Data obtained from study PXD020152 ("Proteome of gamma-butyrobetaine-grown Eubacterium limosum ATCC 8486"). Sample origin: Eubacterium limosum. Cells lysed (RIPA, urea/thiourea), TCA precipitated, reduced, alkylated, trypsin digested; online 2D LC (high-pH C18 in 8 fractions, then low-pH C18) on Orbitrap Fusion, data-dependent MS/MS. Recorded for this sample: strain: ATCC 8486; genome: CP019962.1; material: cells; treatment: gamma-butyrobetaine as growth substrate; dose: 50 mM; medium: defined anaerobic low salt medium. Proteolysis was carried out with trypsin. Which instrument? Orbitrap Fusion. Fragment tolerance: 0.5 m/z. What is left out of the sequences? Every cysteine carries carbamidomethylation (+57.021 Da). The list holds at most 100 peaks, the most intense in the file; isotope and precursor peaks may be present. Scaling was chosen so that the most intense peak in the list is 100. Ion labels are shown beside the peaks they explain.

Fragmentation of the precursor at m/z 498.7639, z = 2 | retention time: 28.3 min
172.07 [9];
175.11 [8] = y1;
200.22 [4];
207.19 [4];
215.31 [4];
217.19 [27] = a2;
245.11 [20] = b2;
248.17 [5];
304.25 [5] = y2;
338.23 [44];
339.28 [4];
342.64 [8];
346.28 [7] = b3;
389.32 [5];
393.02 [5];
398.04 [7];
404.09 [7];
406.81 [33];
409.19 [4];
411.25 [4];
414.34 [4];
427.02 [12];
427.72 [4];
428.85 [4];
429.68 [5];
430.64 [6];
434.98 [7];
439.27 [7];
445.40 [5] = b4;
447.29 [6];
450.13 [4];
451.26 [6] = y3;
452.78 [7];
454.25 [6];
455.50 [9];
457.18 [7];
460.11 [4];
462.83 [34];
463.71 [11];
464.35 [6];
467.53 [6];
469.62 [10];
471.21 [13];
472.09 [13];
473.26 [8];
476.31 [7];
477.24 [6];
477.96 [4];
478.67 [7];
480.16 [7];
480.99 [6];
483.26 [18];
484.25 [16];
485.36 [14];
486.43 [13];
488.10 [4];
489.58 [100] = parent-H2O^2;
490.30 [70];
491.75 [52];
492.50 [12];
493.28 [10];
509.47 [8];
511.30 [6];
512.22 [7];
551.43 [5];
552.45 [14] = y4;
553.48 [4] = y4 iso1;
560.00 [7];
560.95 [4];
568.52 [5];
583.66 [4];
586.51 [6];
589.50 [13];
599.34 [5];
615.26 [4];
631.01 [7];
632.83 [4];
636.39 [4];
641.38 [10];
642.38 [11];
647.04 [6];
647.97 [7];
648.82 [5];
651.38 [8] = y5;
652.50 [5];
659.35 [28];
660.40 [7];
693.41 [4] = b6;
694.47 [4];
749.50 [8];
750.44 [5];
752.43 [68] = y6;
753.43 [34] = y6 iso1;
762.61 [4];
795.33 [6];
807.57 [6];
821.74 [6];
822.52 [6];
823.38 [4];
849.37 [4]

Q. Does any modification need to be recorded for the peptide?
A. No modifications to list.

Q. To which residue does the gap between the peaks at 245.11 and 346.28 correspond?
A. Observed 101.17, residue mass 101.05, matched to threonine (T).

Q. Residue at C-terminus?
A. Arginine [R].

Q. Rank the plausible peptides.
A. MITVTFER [0.99]

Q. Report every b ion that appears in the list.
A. b2, b3, b4 and b6.

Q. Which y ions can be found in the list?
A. y1, y2, y3, y4, y5 and y6.

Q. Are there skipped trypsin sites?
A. Count: 0.

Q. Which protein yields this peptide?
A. Ribosomal processing cysteine protease Prp (B2M23_15525, A0AAC9QW73), residues 1 to 8; number of other genes with the same peptide: 1.